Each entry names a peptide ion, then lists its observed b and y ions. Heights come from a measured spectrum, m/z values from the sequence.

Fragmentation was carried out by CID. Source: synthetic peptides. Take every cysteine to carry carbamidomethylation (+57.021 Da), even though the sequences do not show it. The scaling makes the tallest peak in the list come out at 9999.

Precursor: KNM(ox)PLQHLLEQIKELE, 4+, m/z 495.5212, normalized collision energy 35
(148.060 284) [y1]
(195.594 27) [b3 2+]
(243.145 83) [b2]
(244.120 37) [b4 2+]
(261.145 129) [y2]
(289.150 9) [b7 3+]
(300.662 254) [b5 2+]
(316.187 103) [y5 2+]
(364.539 141) [b9 3+]
(380.216 281) [y6 2+]
(390.181 131) [b3]
(390.187 131) [y3]
(407.553 511) [b10 3+]
(417.903 53) [y10 3+]
(433.221 108) [b7 2+]
(444.737 160) [y7 2+]
(450.240 1207) [b11 3+]
(487.233 1182) [b4]
(487.934 93) [b12 3+]
(489.763 20) [b8 2+]
(498.284 6) [y12 3+]
(501.279 53) [y8 2+]
(518.282 908) [y4]
(530.633 72) [b13 3+]
(530.635 72) [y13 3+]
(546.305 829) [b9 2+]
(557.821 52) [y9 2+]
(573.647 1181) [b14 3+]
(579.647 80) [y14 3+]
(600.317 995) [b5]
(610.826 1106) [b10 2+]
(611.341 9999) [b15 3+]
(617.661 233) [y15 3+]
(626.351 32) [y10 2+]
(631.366 681) [y5]
(674.856 2563) [b11 2+]
(690.380 64) [y11 2+]
(728.376 29) [b6]
(731.398 961) [b12 2+]
(759.425 116) [y6]
(795.445 61) [b13 2+]
(795.448 61) [y13 2+]
(859.967 228) [b14 2+]
(865.435 8) [b7]
(868.966 8) [y14 2+]
(888.467 13) [y7]
(978.519 2) [b8]
(1001.551 1) [y8]

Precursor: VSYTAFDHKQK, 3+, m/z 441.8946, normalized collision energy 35
(138.089 2) [y2 2+]
(147.113 17) [y1]
(187.108 1371) [b2]
(202.137 1) [y3 2+]
(270.666 409) [y4 2+]
(275.171 47) [y2]
(328.180 35) [y5 2+]
(350.171 60) [b3]
(401.714 170) [y6 2+]
(403.266 89) [y3]
(437.233 17) [y7 2+]
(451.219 46) [b4]
(487.756 1047) [y8 2+]
(522.256 65) [b5]
(525.256 39) [b9 2+]
(540.325 232) [y4]
(569.288 8280) [y9 2+]
(589.285 112) [b10 2+]
(612.804 9999) [y10 2+]
(655.352 49) [y5]
(669.324 10) [b6]
(784.351 72) [b7]
(802.421 29) [y6]
(873.458 25) [y7]
(974.505 5) [y8]
(1049.505 5) [b9]

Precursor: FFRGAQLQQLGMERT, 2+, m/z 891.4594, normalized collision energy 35
(276.167 711) [y2]
(295.144 203) [b2]
(405.209 348) [y3]
(451.245 1461) [b3]
(508.267 237) [b4]
(536.250 418) [y4]
(538.282 207) [y9 2+]
(538.785 207) [b9 2+]
(579.304 475) [b5]
(593.271 2132) [y5]
(595.327 304) [b10 2+]
(602.311 272) [y10 2+]
(623.838 241) [b11 2+]
(666.340 123) [y12 2+]
(689.358 762) [b12 2+]
(706.355 1710) [y6]
(707.362 1811) [b6]
(744.391 2066) [y13 2+]
(817.925 2281) [y14 2+]
(820.446 1782) [b7]
(831.930 9999) [b14 2+]
(834.414 2162) [y7]
(948.505 2261) [b8]
(962.472 2197) [y8]
(1075.556 2292) [y9]
(1076.564 3427) [b9]
(1189.648 3095) [b10]
(1203.615 1313) [y10]
(1246.669 967) [b11]
(1274.652 802) [y11]
(1331.674 4978) [y12]
(1377.710 1022) [b12]
(1487.775 26) [y13]
(1506.752 2529) [b13]
(1662.853 14) [b14]

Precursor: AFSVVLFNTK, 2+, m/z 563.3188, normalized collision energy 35
(219.113 1533) [b2]
(248.160 453) [y2]
(306.145 1071) [b3]
(361.216 334) [y6 2+]
(362.203 4035) [y3]
(405.213 2033) [b4]
(410.750 55) [y7 2+]
(454.266 539) [y8 2+]
(504.282 3032) [b5]
(509.272 8949) [y4]
(527.800 521) [y9 2+]
(617.366 5668) [b6]
(622.356 8056) [y5]
(721.424 9999) [y6]
(764.434 2146) [b7]
(820.493 2005) [y7]
(878.477 460) [b8]
(907.525 7079) [y8]
(979.525 630) [b9]

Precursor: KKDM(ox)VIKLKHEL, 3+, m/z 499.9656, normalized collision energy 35
(257.197 278) [b2]
(260.133 136) [b4 2+]
(261.145 473) [y2]
(309.668 135) [b5 2+]
(320.195 800) [y5 2+]
(366.210 800) [b6 2+]
(372.224 829) [b3]
(384.242 916) [y6 2+]
(398.203 3624) [y3]
(430.257 737) [b7 2+]
(440.784 1391) [y7 2+]
(486.799 979) [b8 2+]
(490.319 2233) [y8 2+]
(519.260 775) [b4]
(526.298 1006) [y4]
(550.847 4008) [b9 2+]
(563.836 1674) [y9 2+]
(618.328 613) [b5]
(619.376 2923) [b10 2+]
(621.350 4857) [y10 2+]
(639.382 1995) [y5]
(683.897 1086) [b11 2+]
(685.397 9999) [y11 2+]
(731.412 1103) [b6]
(767.477 1803) [y6]
(859.507 150) [b7]
(880.561 367) [y7]
(972.591 492) [b8]
(979.630 48) [y8]
(1100.686 134) [b9]
(1126.665 48) [y9]
(1241.692 36) [y10]

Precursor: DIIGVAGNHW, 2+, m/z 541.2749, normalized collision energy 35
(205.097 953) [y1]
(229.118 3291) [b2]
(342.156 2420) [y2]
(342.167 2420) [y6 2+]
(342.202 2420) [b3]
(370.677 18) [y7 2+]
(399.224 1725) [b4]
(427.219 9999) [y8 2+]
(439.230 612) [b9 2+]
(456.199 1106) [y3]
(483.761 123) [y9 2+]
(498.292 6850) [b5]
(513.220 8261) [y4]
(569.329 4372) [b6]
(584.258 9726) [y5]
(626.351 632) [b7]
(683.326 1374) [y6]
(740.347 7734) [y7]
(740.394 7734) [b8]
(853.432 3286) [y8]
(877.453 1817) [b9]
(966.516 6) [y9]

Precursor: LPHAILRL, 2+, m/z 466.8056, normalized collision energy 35
(132.102 3) [y1]
(210.124 20) [b4 2+]
(211.144 86) [b2]
(257.689 2) [y4 2+]
(266.666 2) [b5 2+]
(288.203 49) [y2]
(293.208 4) [y5 2+]
(323.208 6) [b6 2+]
(348.203 130) [b3]
(361.737 9999) [y6 2+]
(401.258 527) [b7 2+]
(401.287 527) [y3]
(410.264 954) [y7 2+]
(419.240 72) [b4]
(514.371 371) [y4]
(532.324 49) [b5]
(585.408 460) [y5]
(645.408 23) [b6]
(722.467 291) [y6]
(801.509 48) [b7]
(819.520 22) [y7]

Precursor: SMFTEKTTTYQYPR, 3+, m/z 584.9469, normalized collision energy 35
(175.119 23) [y1]
(218.121 15) [y3 2+]
(219.080 718) [b2]
(272.172 193) [y2]
(282.150 75) [y4 2+]
(363.682 363) [y5 2+]
(366.148 303) [b3]
(413.194 41) [b7 2+]
(414.206 293) [y6 2+]
(435.235 989) [y3]
(463.718 84) [b8 2+]
(464.730 146) [y7 2+]
(467.196 204) [b4]
(514.242 201) [b9 2+]
(515.254 103) [y8 2+]
(563.294 1247) [y4]
(579.301 668) [y9 2+]
(595.774 110) [b10 2+]
(596.238 139) [b5]
(643.822 505) [y10 2+]
(659.803 795) [b11 2+]
(694.346 2171) [y11 2+]
(724.333 104) [b6]
(726.357 568) [y5]
(741.334 187) [b12 2+]
(767.880 9999) [y12 2+]
(789.861 39) [b13 2+]
(825.381 107) [b7]
(827.405 360) [y6]
(833.401 45) [y13 2+]
(926.429 179) [b8]
(928.452 70) [y7]
(1027.476 216) [b9]
(1029.500 55) [y8]
(1190.540 45) [b10]

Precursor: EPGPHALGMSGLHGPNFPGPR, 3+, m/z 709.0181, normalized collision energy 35
(227.103 128) [b2]
(272.172 234) [y2]
(284.124 83) [b3]
(287.161 38) [y5 2+]
(295.140 69) [b6 2+]
(329.193 145) [y3]
(344.182 34) [y6 2+]
(380.193 53) [b8 2+]
(381.177 241) [b4]
(392.709 85) [y7 2+]
(421.219 227) [y8 2+]
(426.246 693) [y4]
(489.749 3008) [y9 2+]
(518.236 115) [b5]
(546.291 362) [y10 2+]
(573.314 303) [y5]
(574.282 586) [b12 2+]
(574.802 586) [y11 2+]
(589.273 175) [b6]
(618.318 671) [y12 2+]
(642.811 1545) [b13 2+]
(671.322 596) [b14 2+]
(687.357 9999) [y6]
(712.349 612) [y14 2+]
(759.378 136) [b8]
(768.891 1597) [y15 2+]
(776.870 341) [b16 2+]
(784.410 3171) [y7]
(841.432 7792) [y8]
(850.404 316) [b17 2+]
(890.419 200) [b9]
(898.930 337) [b18 2+]
(921.465 198) [y18 2+]
(927.441 378) [b19 2+]
(949.976 457) [y19 2+]
(975.968 353) [b20 2+]
(977.451 229) [b10]
(978.490 1173) [y9]
(998.502 454) [y20 2+]
(1034.472 172) [b11]
(1091.574 109) [y10]
(1147.556 343) [b12]
(1148.596 142) [y11]
(1235.628 37) [y12]
(1552.733 14) [b16]

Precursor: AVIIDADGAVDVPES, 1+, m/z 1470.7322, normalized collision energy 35
(512.308 12) [b5]
(583.345 37) [b6]
(645.309 12) [y6]
(698.372 129) [b7]
(716.346 31) [y7]
(755.393 218) [b8]
(773.368 57) [y8]
(826.430 1008) [b9]
(888.395 62) [y9]
(925.499 1659) [b10]
(959.432 90) [y10]
(1040.526 3005) [b11]
(1074.459 52) [y11]
(1139.594 9999) [b12]
(1187.543 42) [y12]
(1236.647 61) [b13]
(1300.627 48) [y13]
(1365.690 439) [b14]
(1399.695 15) [y14]

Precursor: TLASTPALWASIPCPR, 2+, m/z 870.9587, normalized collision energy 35
(272.172 238) [y2]
(286.176 143) [b3]
(373.208 87) [b4]
(432.202 97) [y3]
(474.256 285) [b5]
(529.255 9999) [y4]
(550.289 13) [y9 2+]
(571.309 12) [b6]
(585.808 15) [y10 2+]
(634.334 439) [y11 2+]
(642.339 1822) [y5]
(642.346 1822) [b7]
(684.858 318) [y12 2+]
(728.374 231) [y13 2+]
(729.371 1765) [y6]
(755.430 474) [b8]
(763.893 490) [y14 2+]
(800.408 2685) [y7]
(820.435 98) [y15 2+]
(941.509 448) [b9]
(986.488 2418) [y8]
(1012.546 458) [b10]
(1099.572 1021) [y9]
(1099.578 1021) [b11]
(1170.609 149) [y10]
(1212.662 1525) [b12]
(1267.662 5473) [y11]
(1309.715 48) [b13]
(1368.709 368) [y12]
(1455.741 268) [y13]
(1469.746 221) [b14]
(1526.778 203) [y14]
(1566.798 22) [b15]

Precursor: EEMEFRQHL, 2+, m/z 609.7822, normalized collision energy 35
(259.092 447) [b2]
(269.161 679) [y2]
(277.164 34) [y4 2+]
(350.698 906) [y5 2+]
(390.133 203) [b3]
(397.219 149) [y3]
(415.219 670) [y6 2+]
(480.740 4011) [y7 2+]
(519.176 442) [b4]
(544.235 9999) [b8 2+]
(545.261 2632) [y8 2+]
(553.320 6547) [y4]
(666.244 116) [b5]
(700.389 2401) [y5]
(822.345 572) [b6]
(829.432 1484) [y6]
(950.404 1321) [b7]
(960.472 1025) [y7]
(1087.463 305) [b8]
(1089.515 48) [y8]

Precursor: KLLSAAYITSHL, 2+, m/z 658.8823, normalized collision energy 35
(242.186 778) [b2]
(269.161 2001) [y2]
(292.692 3) [b6 2+]
(355.270 1349) [b3]
(356.193 1443) [y3]
(367.198 94) [y6 2+]
(374.224 103) [b7 2+]
(438.235 67) [y8 2+]
(442.302 807) [b4]
(457.241 3352) [y4]
(481.289 44) [b9 2+]
(481.751 44) [y9 2+]
(513.340 2142) [b5]
(538.293 154) [y10 2+]
(570.325 3689) [y5]
(584.377 6782) [b6]
(593.335 9999) [b11 2+]
(733.388 4050) [y6]
(747.440 2301) [b7]
(804.425 4902) [y7]
(860.524 3803) [b8]
(875.462 3217) [y8]
(961.572 2359) [b9]
(962.494 8246) [y9]
(1048.604 3779) [b10]
(1075.578 8925) [y10]
(1185.663 269) [b11]
(1188.662 5580) [y11]